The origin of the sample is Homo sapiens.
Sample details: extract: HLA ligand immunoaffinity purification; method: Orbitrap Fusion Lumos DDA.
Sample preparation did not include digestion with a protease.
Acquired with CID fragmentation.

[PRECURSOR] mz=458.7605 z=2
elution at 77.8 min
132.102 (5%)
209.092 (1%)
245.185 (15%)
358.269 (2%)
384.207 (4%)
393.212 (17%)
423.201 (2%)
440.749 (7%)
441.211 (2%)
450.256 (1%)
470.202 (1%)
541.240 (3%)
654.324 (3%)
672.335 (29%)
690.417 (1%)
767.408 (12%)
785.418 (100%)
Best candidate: EPFGGAIII
Confidence: 0.98
Formula: C44H69N9O12 | Error: -0.1 ppm | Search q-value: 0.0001 | Species: Homo sapiens
Assignments: b8 = 785.418 | b7 = 672.335 | y2 = 245.185 | b8-18 = 767.408 | y1 = 132.102 | b7-18 = 654.324 | b6-18 = 541.240 | y3 = 358.269 | b5-18 = 470.202 | b2-18 = 209.092 | y7 = 690.417